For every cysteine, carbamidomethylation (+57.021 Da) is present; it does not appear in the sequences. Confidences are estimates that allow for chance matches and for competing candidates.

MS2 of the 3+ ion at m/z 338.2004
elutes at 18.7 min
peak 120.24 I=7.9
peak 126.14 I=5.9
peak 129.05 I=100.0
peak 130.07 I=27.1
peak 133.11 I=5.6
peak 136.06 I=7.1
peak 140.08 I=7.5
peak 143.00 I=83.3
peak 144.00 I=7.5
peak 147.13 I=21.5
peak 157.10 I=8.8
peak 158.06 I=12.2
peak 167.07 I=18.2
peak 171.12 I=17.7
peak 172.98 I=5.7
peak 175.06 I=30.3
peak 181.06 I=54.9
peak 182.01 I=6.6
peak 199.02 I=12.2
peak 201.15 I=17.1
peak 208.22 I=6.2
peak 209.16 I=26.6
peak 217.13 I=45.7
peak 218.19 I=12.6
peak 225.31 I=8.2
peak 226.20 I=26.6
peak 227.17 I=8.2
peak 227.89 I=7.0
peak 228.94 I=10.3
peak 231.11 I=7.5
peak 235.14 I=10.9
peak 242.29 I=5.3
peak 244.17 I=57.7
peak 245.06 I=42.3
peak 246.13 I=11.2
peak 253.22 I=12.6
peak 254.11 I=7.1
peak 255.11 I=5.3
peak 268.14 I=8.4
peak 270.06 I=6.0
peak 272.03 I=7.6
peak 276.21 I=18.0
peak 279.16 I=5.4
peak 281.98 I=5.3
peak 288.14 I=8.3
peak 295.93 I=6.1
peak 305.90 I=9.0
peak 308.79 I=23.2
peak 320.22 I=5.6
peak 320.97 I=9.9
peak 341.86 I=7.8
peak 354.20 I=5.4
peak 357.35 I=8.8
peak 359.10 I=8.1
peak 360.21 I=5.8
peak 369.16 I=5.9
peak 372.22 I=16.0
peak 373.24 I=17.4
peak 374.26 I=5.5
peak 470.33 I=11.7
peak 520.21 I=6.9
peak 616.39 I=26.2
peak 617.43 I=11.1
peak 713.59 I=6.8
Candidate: AVEPPFKPK, 99%
Mods: none | Formula: C49H77N11O12 | Monoisotopic mass: 1011.5753 Da | Bonds covered: 6 of 8 | From protein: Protein kinase C delta type (PRKCD, A0A0B8RZ89) | Organism: Sus scrofa | Measured neutral mass: 1011.579 Da
Ion assignments:
y1-18: 129.05
a2: 143.00
y1: 147.13
b2: 171.12
b4(2+): 199.02
y2-18: 226.20
y2: 244.17
y5(2+): 308.79
y6(2+): 357.35
y3: 372.22
y5: 616.39
y5 M+1: 617.43

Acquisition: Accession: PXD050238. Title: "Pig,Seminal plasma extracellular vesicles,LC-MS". The origin of the sample is Sus scrofa domesticus. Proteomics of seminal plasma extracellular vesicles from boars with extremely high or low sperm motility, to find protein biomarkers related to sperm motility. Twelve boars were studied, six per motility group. Conditions of this sample: strain: Yorkshire; material: seminal plasma extracellular vesicles; extract: ultracentrifugation-isolated vesicles, urea lysis, FASP trypsin digest. Digestion: trypsin. The peptide ions were fragmented by HCD; the mass spectrometer was Orbitrap Fusion. MS2 resolution: low (0.5 m/z tolerance).